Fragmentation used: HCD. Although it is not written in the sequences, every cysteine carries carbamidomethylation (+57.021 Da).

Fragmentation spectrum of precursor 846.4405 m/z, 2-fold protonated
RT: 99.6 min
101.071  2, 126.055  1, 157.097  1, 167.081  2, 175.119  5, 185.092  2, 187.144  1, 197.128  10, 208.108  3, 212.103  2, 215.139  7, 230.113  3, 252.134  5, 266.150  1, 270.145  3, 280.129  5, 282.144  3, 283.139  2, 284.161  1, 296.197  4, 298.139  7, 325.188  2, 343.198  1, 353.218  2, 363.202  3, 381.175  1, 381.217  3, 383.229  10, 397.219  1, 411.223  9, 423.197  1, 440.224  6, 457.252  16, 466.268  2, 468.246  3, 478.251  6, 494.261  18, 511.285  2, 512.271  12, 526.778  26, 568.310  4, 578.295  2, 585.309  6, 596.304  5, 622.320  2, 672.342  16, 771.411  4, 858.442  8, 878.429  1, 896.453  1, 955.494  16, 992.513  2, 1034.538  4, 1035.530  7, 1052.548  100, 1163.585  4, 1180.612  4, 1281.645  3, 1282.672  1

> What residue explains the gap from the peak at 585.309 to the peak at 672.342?
A gap of 87.033 fits serine (S), residue mass 87.032.

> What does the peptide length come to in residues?
It has 17 residues.

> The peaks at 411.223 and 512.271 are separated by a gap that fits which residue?
gap=101.048; residue=threonine (T); residue mass=101.048

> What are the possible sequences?
  [Gln->pyro-Glu]-QSVLTQPPSVSGAPGQR: 99%

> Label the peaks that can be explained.
Q immonium 101.071 | PS-CO internal 157.097 | PS-H2O internal 167.081 | y1 175.119 | PS internal 185.092 | LT-CO internal 187.144 | LT-H2O internal 197.128 | TQ-H2O internal 212.103 | LT internal 215.139 | TQ internal 230.113 | PSV-H2O internal 266.150 | a3 270.145 | b3-H2O 280.129 | PPS internal 282.144 | PGQ internal 283.139 | PSV internal 284.161 | b3 298.139 | LTQ-H2O internal 325.188 | LTQ internal 343.198 | a4 383.229 | b4 411.223 | y4-NH3 440.224 | y4 457.252 | PPSVS internal 468.246 | y10²⁺ 478.251 | b5-H2O 494.261 | b5 512.271 | y11²⁺ 526.778 | y6 585.309 | b6-H2O 622.320 | y7 672.342 | y8 771.411 | y9 858.442 | y10 955.494 | y11-H2O 1034.538 | y11-NH3 1035.530 | y11 1052.548 | y12-NH3 1163.585 | y12 1180.612 | y13 1281.645

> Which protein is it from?
Immunoglobulin lambda variable 1-40 (IGLV1-40, P01703), residues 20 to 36 (not unique: other genes encoding it, 1).

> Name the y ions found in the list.
y1, y4, y6, y7, y8, y9, y10, y11, y12 and y13.

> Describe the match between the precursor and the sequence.
Taking 846.4392 as the calculated m/z, the error equals +1.5 ppm.

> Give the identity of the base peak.
Ion: y11. m/z: 1052.548. Corresponds to the last 11 residues (PPSVSGAPGQR), charge 1+.